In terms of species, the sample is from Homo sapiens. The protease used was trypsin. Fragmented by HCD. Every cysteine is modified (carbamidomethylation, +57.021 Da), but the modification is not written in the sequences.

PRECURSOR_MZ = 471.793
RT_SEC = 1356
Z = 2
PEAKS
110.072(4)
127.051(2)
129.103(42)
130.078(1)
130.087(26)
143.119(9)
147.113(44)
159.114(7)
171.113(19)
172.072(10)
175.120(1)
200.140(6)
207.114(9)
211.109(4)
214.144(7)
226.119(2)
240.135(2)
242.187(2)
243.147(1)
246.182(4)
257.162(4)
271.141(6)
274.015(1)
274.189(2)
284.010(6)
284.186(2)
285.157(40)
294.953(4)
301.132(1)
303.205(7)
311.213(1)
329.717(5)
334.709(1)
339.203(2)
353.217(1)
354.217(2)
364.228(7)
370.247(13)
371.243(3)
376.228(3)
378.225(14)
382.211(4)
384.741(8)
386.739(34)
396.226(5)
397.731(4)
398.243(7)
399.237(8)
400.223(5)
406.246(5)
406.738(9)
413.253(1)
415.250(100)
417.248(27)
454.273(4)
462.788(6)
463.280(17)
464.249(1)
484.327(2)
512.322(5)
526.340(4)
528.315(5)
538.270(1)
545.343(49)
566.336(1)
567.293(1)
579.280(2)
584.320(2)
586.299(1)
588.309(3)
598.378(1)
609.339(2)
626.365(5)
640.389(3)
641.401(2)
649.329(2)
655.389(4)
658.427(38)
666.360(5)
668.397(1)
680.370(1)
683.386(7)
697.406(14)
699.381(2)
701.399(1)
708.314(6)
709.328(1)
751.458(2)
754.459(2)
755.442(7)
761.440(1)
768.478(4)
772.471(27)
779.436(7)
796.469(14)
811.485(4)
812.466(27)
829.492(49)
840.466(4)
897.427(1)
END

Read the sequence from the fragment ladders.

The precursor ion (m/z 471.793, charge 2+) has a neutral mass of 941.571 Da.

y ladder from the C-terminus, baseline water + proton = 19.018:
y1 147.113: +128.095 = K
y2 246.182: +99.069 = V
y3 303.205: +57.023 = G
y4 417.248: +114.043 = N
y5 545.343: +128.095 = K
y6 658.427: +113.084 = L/I
y7 772.471: +114.044 = N
y8 829.492: +57.021 = G
MH+ exceeds the last y ion by 113.09, corresponding to L/I

Series: b; read from: N-terminus; start: a proton (1.007):
b2 171.113: +170.106 = a gap, perhaps A + V, or G + L/I
b3 285.157: +114.044 = N
b4 398.243: +113.086 = L/I
b5 526.340: +128.097 = K
b7 697.406: +171.066 = a gap, perhaps G + N
b8 796.469: +99.063 = V
Taking water and the last b ion from MH+ leaves 128.10 = K

Record: peptide LGNLKNGVK, matched; mass 941.566 Da, calculated. These steps cannot tell L from I.

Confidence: confident
Assignments: 129.103 -> y1-H2O; 130.087 -> y1-NH3; 143.119 -> a2; 147.113 -> y1; 171.113 -> b2; 172.072 -> int GN; 242.187 -> int LK; 243.147 -> int KN; 246.182 -> y2; 257.162 -> a3; 271.141 -> int NGV; 285.157 -> b3; 303.205 -> y3; 329.717 -> y6^2; 370.247 -> a4; 378.225 -> y7-NH3^2; 386.739 -> y7^2; 398.243 -> b4; 399.237 -> y4-H2O; 400.223 -> y4-NH3; 406.738 -> y8-NH3^2; 413.253 -> int GNLK; 415.250 -> y8^2; 417.248 -> y4; 462.788 -> p-H2O^2; 463.280 -> p-NH3^2; 526.340 -> b5; 528.315 -> y5-NH3; 545.343 -> y5; 641.401 -> y6-NH3; 658.427 -> y6; 680.370 -> b7-NH3; 697.406 -> b7; 755.442 -> y7-NH3; 768.478 -> a8; 772.471 -> y7; 796.469 -> b8; 812.466 -> y8-NH3; 829.492 -> y8